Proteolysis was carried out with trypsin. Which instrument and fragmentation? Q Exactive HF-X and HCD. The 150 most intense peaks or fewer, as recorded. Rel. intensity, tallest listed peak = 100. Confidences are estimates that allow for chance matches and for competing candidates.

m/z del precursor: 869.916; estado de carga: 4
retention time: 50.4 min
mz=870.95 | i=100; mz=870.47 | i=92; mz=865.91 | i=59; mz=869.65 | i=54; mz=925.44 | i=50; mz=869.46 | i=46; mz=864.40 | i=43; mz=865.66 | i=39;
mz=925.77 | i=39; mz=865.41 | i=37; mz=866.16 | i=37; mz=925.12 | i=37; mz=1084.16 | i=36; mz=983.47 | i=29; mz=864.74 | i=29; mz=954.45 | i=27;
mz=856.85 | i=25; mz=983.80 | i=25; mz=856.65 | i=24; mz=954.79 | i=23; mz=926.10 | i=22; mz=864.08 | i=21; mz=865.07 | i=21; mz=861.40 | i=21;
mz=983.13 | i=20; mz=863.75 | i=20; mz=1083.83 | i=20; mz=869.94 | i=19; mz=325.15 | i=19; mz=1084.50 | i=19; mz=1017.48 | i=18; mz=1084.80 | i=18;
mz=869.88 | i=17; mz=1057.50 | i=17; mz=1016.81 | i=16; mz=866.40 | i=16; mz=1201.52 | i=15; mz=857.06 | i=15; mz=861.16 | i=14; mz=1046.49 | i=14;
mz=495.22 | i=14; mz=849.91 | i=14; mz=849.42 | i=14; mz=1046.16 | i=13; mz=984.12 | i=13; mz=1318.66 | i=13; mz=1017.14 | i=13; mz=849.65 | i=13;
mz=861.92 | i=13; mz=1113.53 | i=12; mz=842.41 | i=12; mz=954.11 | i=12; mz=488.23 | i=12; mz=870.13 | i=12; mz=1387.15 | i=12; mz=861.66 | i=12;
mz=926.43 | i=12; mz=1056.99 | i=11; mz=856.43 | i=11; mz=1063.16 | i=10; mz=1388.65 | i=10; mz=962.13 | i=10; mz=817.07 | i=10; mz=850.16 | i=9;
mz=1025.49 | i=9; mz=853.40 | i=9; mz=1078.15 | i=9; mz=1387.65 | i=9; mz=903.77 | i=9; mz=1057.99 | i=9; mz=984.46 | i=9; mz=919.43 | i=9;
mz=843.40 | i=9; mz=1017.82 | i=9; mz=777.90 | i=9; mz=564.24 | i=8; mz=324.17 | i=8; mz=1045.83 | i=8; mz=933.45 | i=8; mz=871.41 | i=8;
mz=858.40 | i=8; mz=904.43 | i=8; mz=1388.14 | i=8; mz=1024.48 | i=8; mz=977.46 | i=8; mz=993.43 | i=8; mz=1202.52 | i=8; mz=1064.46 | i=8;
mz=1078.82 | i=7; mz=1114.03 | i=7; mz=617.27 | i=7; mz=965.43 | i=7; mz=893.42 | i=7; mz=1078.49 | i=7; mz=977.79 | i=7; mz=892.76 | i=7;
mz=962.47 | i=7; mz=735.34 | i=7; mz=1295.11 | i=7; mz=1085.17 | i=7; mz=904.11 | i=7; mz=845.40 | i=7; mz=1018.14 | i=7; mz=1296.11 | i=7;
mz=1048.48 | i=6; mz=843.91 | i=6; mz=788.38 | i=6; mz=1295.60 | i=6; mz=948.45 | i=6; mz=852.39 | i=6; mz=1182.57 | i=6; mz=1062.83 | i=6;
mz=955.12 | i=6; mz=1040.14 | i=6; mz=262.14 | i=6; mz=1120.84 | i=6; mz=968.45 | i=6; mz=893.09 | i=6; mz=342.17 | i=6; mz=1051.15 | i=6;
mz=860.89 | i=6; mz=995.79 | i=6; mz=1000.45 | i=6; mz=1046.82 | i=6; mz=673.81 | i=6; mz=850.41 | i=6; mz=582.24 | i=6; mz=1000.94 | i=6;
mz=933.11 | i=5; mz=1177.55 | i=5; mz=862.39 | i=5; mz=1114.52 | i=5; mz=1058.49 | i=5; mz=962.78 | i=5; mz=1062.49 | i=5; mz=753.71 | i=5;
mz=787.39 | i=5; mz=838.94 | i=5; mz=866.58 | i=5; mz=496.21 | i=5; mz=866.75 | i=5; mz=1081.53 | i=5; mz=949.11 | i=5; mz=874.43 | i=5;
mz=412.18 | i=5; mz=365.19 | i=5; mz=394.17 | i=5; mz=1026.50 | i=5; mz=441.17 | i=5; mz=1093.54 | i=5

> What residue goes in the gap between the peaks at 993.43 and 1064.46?
Spacing 71.03 -> alanine (A), residue mass 71.04.

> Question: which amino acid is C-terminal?
Lysine [K].

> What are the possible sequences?
QVNSTSSPSPEHLLAEDRVLDHAEENNAAM[+15.9949]AK
Estimated confidence: 99%

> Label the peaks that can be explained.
{"324.17": "b3-H2O", "325.15": "b3-NH3", "342.17": "b3", "365.19": "y3", "412.18": "b4-NH3", "617.27": "b12-H2O++", "673.81": "b13-H2O++", "735.34": "y7", "788.38": "y21+++", "863.75": "y23+++", "864.08": "y23+++ 13C", "864.40": "y8", "865.66": "precursor-NH3++++", "865.91": "precursor-NH3++++ 13C", "866.16": "precursor-NH3++++ 13C2", "866.40": "precursor-NH3++++ 13C3", "892.76": "y24+++", "893.09": "y24+++ 13C", "893.42": "y24+++ 13C2", "925.12": "y25+++", "925.44": "y25+++ 13C", "925.77": "y25+++ 13C2", "926.10": "y25+++ 13C3", "954.11": "y26+++", "968.45": "y18-CH4SO++", "983.13": "y27+++", "983.47": "y27+++ 13C", "983.80": "y27+++ 13C2", "993.43": "y9", "1000.45": "y18++", "1016.81": "y28+++", "1017.14": "y28+++ 13C", "1017.48": "y28+++ 13C2", "1017.82": "y28+++ 13C3", "1024.48": "b19++", "1045.83": "y29+++", "1046.16": "y29+++ 13C", "1046.49": "y29+++ 13C2", "1046.82": "y29+++ 13C3", "1048.48": "y19-NH3++", "1056.99": "y19++", "1057.50": "y19++ 13C", "1064.46": "y10", "1083.83": "y30+++", "1084.16": "y30+++ 13C", "1084.50": "y30+++ 13C2", "1113.53": "y20++", "1114.03": "y20++ 13C", "1201.52": "y11", "1202.52": "y11 13C", "1295.11": "y23++", "1387.15": "y25++", "1387.65": "y25++ 13C", "1388.14": "y25++ 13C2", "1388.65": "y25++ 13C3"}

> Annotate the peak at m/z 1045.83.
For m/z 1045.83, the assignment is y29+++: the last 29 residues (STSSPSPEHLLAEDRVLDHAEENNAAMAK), charge 3+.

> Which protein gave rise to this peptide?
Uracil phosphoribosyltransferase homolog (Uprt, B1AVZ0), residues 17 to 48.

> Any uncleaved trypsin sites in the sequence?
1 found, after R18.